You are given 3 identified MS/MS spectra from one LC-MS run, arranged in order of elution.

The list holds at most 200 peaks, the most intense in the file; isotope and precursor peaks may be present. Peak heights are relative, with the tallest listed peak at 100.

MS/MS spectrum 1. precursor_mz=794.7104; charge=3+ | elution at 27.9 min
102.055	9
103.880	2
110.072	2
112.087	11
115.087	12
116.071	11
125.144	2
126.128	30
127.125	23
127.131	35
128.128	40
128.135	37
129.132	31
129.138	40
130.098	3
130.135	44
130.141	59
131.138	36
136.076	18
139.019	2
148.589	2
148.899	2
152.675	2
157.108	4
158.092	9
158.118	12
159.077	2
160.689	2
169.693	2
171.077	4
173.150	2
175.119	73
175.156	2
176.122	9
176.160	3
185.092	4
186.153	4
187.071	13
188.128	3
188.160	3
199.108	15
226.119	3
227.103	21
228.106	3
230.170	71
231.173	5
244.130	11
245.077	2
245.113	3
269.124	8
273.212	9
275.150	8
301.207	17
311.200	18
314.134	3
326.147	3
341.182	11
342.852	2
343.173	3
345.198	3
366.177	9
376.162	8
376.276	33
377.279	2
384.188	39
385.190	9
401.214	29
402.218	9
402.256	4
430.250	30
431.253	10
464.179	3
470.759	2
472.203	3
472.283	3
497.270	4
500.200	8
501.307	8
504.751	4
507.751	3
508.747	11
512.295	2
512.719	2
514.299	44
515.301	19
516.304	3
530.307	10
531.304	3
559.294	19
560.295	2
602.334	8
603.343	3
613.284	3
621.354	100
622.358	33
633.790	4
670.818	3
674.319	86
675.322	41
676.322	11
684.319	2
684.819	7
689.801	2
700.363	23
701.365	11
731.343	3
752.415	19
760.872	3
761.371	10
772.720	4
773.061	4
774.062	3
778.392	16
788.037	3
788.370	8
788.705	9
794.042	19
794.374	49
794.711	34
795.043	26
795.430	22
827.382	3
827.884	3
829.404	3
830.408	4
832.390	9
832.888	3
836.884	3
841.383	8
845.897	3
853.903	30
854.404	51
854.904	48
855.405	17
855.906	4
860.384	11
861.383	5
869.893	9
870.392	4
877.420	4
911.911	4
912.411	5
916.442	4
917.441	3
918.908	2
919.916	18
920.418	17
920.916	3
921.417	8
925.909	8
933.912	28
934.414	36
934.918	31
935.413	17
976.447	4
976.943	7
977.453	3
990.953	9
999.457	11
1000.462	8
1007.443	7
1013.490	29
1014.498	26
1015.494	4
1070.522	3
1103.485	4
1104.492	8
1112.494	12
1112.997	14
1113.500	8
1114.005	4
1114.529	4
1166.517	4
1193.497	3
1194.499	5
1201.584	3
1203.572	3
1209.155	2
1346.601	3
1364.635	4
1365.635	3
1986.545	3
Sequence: (+229.16)-AEEN(+0.98)GERYSTPSEGEIPER selected as M+2 (confidence 90%)
Calculated mass: 2379.1029 Da | Order taken from the database: Y8-S9, G14-E15, P17-E18
Fragment ions: 102.055 (immonium E) | 112.087 (immonium R-NH3) | 126.128 (reporter) | 127.125 (reporter) | 127.131 (reporter) | 128.128 (reporter) | 128.135 (reporter) | 129.132 (reporter) | 129.138 (reporter) | 130.135 (reporter) | 130.141 (reporter) | 131.138 (reporter) | 136.076 (immonium Y) | 157.108 (y1-H2O+) | 158.092 (y1-NH3+) | 159.077 (internal GE-CO) | 175.119 (y1+) | 176.122 (y1+ iso1) | 185.092 (internal PS) | 187.071 (internal GE) | 199.108 (internal TP) | 227.103 (internal PE) | 228.106 (internal PE iso1) | 230.170 (intact tag) | 231.173 (intact tag iso1) | 245.077 (internal EN(+0.98)) | 273.212 (a1+) | 301.207 (b1+) | 314.134 (internal PSE) | 343.173 (internal GER) | 384.188 (y3-NH3+) | 385.190 (y3-NH3+ iso1) | 401.214 (y3+) | 402.218 (y3+ iso1) | 402.256 (a2+) | 430.250 (b2+) | 431.253 (b2+ iso1) | 497.270 (y4-NH3+) | 500.200 (internal PSEGE) | 508.747 (b7++) | 514.299 (y4+) | 515.301 (y4+ iso1) | 516.304 (y4+ iso2) | 559.294 (b3+) | 560.295 (b3+ iso1) | 613.284 (internal PSEGEI) | 633.790 (b9++) | 674.319 (b4+) | 675.322 (b4+ iso1) | 676.322 (b4+ iso2) | 684.319 (b10++) | 684.819 (b10++ iso1) | 700.363 (y6+) | 701.365 (y6+ iso1) | 731.343 (b5+) | 760.872 (y13++) | 761.371 (y13++ iso1) | 788.037 (p-H2O+++) | 788.370 (p-NH3+++) | 788.705 (p-NH3+++ iso1) | 794.042 (p+++) | 794.374 (p+++ iso1) | 794.711 (p+++ iso2) | 795.043 (p+++ iso3) | 829.404 (y7+) | 830.408 (y7+ iso1) | 832.390 (a6+) | 853.903 (y15++) | 854.404 (y15++ iso1) | 854.904 (y15++ iso2) | 855.405 (y15++ iso3) | 860.384 (b6+) | 861.383 (b6+ iso1) | 916.442 (y8+) | 917.441 (y8+ iso1) | 933.912 (b15++) | 934.414 (b15++ iso1) | 934.918 (b15++ iso2) | 935.413 (b15++ iso3) | 999.457 (b7-NH3+) | 1000.462 (b7-NH3+ iso1) | 1013.490 (y9+) | 1014.498 (y9+ iso1) | 1015.494 (y9+ iso2) | 1114.529 (y10+) | 1364.635 (y12+) | 1365.635 (y12+ iso1)

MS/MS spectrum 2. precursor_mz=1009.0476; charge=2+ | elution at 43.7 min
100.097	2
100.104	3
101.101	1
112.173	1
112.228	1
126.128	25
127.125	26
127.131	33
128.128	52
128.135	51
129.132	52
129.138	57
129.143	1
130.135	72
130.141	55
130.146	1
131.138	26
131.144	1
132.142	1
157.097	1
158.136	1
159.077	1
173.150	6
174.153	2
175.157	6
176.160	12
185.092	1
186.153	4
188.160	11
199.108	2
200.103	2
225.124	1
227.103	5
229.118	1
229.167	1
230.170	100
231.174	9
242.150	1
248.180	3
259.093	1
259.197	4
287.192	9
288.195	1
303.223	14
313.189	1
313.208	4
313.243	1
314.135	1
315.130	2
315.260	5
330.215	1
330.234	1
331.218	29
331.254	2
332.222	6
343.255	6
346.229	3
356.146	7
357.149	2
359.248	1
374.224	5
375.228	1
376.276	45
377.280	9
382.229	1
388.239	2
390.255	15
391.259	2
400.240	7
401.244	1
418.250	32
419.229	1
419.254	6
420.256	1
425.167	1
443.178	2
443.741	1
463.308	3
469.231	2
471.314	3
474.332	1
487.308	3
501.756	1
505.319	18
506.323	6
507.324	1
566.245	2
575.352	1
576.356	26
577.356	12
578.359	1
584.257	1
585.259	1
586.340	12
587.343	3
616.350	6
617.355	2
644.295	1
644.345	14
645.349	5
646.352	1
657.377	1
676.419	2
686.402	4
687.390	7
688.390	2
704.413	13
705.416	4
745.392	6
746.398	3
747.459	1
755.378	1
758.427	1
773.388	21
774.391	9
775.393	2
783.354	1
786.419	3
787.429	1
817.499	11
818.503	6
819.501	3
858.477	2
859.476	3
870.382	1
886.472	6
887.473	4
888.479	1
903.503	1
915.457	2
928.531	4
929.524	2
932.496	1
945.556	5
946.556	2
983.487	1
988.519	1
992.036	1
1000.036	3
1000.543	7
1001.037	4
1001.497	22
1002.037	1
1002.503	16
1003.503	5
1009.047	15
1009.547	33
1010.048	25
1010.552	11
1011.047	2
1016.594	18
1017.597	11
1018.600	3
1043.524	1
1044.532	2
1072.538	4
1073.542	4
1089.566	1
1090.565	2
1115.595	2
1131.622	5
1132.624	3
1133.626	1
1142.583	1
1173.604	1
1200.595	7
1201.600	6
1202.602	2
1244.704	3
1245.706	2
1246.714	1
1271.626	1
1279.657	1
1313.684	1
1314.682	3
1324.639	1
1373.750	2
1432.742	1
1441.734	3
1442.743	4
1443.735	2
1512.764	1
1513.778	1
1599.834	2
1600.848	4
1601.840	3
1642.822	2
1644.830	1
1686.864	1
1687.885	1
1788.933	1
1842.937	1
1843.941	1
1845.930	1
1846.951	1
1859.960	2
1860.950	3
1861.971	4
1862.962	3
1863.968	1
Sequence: (+229.16)-TSPEEIDAQLQAEK(+229.16) (confidence 99%)
Calculated mass: 2016.0781 Da | Precursor mass error: +1.3 ppm | Order taken from the database: P3-E4
Fragment ions: 126.128 (reporter) | 127.125 (reporter) | 127.131 (reporter) | 128.128 (reporter) | 128.135 (reporter) | 129.132 (reporter) | 129.138 (reporter) | 129.143 (reporter) | 130.135 (reporter) | 130.141 (reporter) | 130.146 (reporter) | 131.138 (reporter) | 131.144 (reporter) | 132.142 (reporter iso1) | 157.097 (internal SP-CO) | 185.092 (internal SP) | 199.108 (internal PE-CO) | 200.103 (internal AQ) | 227.103 (internal PE) | 229.118 (internal ID) | 230.170 (intact tag) | 231.174 (intact tag iso1) | 242.150 (internal QL) | 259.093 (internal EE) | 303.223 (a1+) | 313.189 (internal AQL) | 314.135 (internal SPE) | 315.130 (internal DAQ) | 331.218 (b1+) | 332.222 (b1+ iso1) | 356.146 (internal PEE) | 357.149 (internal PEE iso1) | 359.248 (y1-NH3+) | 376.276 (y1+) | 377.280 (y1+ iso1) | 390.255 (a2+) | 391.259 (a2+ iso1) | 400.240 (b2-H2O+) | 401.244 (b2-H2O+ iso1) | 418.250 (b2+) | 419.254 (b2+ iso1) | 420.256 (b2+ iso2) | 443.178 (internal SPEE) | 469.231 (internal PEEI) | 487.308 (a3+) | 505.319 (y2+) | 506.323 (y2+ iso1) | 507.324 (y2+ iso2) | 576.356 (y3+) | 577.356 (y3+ iso1) | 578.359 (y3+ iso2) | 584.257 (internal PEEID) | 616.350 (a4+) | 617.355 (a4+ iso1) | 644.345 (b4+) | 645.349 (b4+ iso1) | 646.352 (b4+ iso2) | 686.402 (y4-H2O+) | 704.413 (y4+) | 705.416 (y4+ iso1) | 745.392 (a5+) | 746.398 (a5+ iso1) | 755.378 (b5-H2O+) | 773.388 (b5+) | 774.391 (b5+ iso1) | 775.393 (b5+ iso2) | 817.499 (y5+) | 818.503 (y5+ iso1) | 819.501 (y5+ iso2) | 858.477 (a6+) | 886.472 (b6+) | 887.473 (b6+ iso1) | 888.479 (b6+ iso2) | 928.531 (y6-NH3+) | 945.556 (y6+) | 946.556 (y6+ iso1) | 983.487 (b7-H2O+) | 1000.036 (p-H2O++) | 1001.497 (b7+) | 1002.503 (b7+ iso1) | 1003.503 (b7+ iso2) | 1009.047 (p++) | 1009.547 (p++ iso1) | 1010.048 (p++ iso2) | 1010.552 (p++ iso3) | 1016.594 (y7+) | 1017.597 (y7+ iso1) | 1018.600 (y7+ iso2) | 1072.538 (b8+) | 1073.542 (b8+ iso1) | 1131.622 (y8+) | 1132.624 (y8+ iso1) | 1133.626 (y8+ iso2) | 1200.595 (b9+) | 1201.600 (b9+ iso1) | 1202.602 (b9+ iso2) | 1244.704 (y9+) | 1245.706 (y9+ iso1) | 1246.714 (y9+ iso2) | 1313.684 (b10+) | 1373.750 (y10+) | 1441.734 (b11+) | 1442.743 (b11+ iso1) | 1443.735 (b11+ iso2) | 1512.764 (b12+) | 1513.778 (b12+ iso1) | 1599.834 (y12+) | 1600.848 (y12+ iso1) | 1601.840 (y12+ iso2) | 1686.864 (y13+)

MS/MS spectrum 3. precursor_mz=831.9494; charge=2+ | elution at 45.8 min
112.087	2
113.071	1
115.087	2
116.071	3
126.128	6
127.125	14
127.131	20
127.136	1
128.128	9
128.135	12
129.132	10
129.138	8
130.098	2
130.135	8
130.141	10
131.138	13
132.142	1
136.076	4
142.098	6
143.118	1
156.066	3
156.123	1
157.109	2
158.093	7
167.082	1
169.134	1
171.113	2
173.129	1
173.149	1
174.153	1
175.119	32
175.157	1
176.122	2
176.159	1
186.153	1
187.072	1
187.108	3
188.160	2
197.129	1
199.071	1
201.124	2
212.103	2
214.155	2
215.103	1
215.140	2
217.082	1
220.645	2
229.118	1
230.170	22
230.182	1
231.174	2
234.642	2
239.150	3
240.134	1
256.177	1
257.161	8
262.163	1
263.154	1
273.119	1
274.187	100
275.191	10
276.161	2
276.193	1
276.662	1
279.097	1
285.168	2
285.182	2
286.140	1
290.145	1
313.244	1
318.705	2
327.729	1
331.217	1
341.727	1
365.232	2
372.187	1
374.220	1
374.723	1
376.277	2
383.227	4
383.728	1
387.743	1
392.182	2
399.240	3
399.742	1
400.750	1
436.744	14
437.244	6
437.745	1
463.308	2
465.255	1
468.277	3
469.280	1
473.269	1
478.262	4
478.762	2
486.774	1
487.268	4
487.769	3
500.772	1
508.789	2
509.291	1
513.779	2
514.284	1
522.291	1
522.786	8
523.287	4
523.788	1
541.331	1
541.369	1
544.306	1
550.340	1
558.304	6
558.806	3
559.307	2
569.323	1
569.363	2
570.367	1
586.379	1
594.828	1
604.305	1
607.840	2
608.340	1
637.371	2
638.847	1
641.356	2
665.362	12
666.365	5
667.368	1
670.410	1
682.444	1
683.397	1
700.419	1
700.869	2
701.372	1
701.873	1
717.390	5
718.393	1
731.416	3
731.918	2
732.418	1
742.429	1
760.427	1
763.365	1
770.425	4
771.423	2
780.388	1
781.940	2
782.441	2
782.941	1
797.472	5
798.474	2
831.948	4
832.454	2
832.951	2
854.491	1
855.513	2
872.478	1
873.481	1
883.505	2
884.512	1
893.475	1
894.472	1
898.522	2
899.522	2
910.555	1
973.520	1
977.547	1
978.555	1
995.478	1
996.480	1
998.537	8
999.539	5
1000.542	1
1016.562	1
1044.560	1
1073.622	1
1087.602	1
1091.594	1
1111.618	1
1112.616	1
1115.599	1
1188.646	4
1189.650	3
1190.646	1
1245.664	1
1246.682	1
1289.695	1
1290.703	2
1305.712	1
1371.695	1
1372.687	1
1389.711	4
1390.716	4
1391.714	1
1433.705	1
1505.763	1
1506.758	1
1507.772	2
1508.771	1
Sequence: (+229.16)-TPNK(+100.02)IDLYDVR (confidence 90%)
Calculated mass: 1661.8827 Da | Precursor mass error: +0.9 ppm | Order taken from the database: P2-K4, Y8-D9
Fragment ions: 112.087 (immonium R-NH3) | 126.128 (reporter) | 127.125 (reporter) | 127.131 (reporter) | 127.136 (reporter) | 128.128 (reporter) | 128.135 (reporter) | 129.132 (reporter) | 129.138 (reporter) | 130.135 (reporter) | 130.141 (reporter) | 131.138 (reporter) | 132.142 (reporter iso1) | 136.076 (immonium Y) | 157.109 (y1-H2O+) | 158.093 (y1-NH3+) | 175.119 (y1+) | 176.122 (y1+ iso1) | 187.108 (internal DV-CO) | 201.124 (internal ID-CO) | 212.103 (internal PN) | 215.103 (internal DV) | 229.118 (internal ID) | 230.170 (intact tag) | 231.174 (intact tag iso1) | 256.177 (y2-H2O+) | 257.161 (y2-NH3+) | 274.187 (y2+) | 275.191 (y2+ iso1) | 276.193 (y2+ iso2) | 279.097 (internal YD) | 331.217 (b1+) | 372.187 (y3-NH3+) | 392.182 (internal DLY) | 665.362 (y5+) | 666.365 (y5+ iso1) | 667.368 (y5+ iso2) | 742.429 (a4+) | 763.365 (y6-NH3+) | 770.425 (b4+) | 771.423 (b4+ iso1) | 780.388 (y6+) | 831.948 (p++) | 832.454 (p++ iso1) | 832.951 (p++ iso2) | 855.513 (a5+) | 883.505 (b5+) | 884.512 (b5+ iso1) | 893.475 (y7+) | 894.472 (y7+ iso1) | 998.537 (b6+) | 999.539 (b6+ iso1) | 1000.542 (b6+ iso2) | 1111.618 (b7+) | 1112.616 (b7+ iso1) | 1371.695 (b9-H2O+) | 1372.687 (b9-H2O+ iso1) | 1389.711 (b9+) | 1390.716 (b9+ iso1) | 1391.714 (b9+ iso2)

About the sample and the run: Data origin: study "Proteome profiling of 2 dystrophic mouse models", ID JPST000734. Taxonomy: Mus musculus. Conditions of this sample: strain: C57BL/6 background; material: tibialis anterior muscle; health: mixed: healthy and Duchenne muscular dystrophy models; time: 80 weeks of age; multiplexed genotypes: wild type, mdx, mdx52 (3 mice each); fraction: IEF fraction 19. Proteins were subjected to digestion with trypsin. Fragmentation: HCD; instrument: Q Exactive.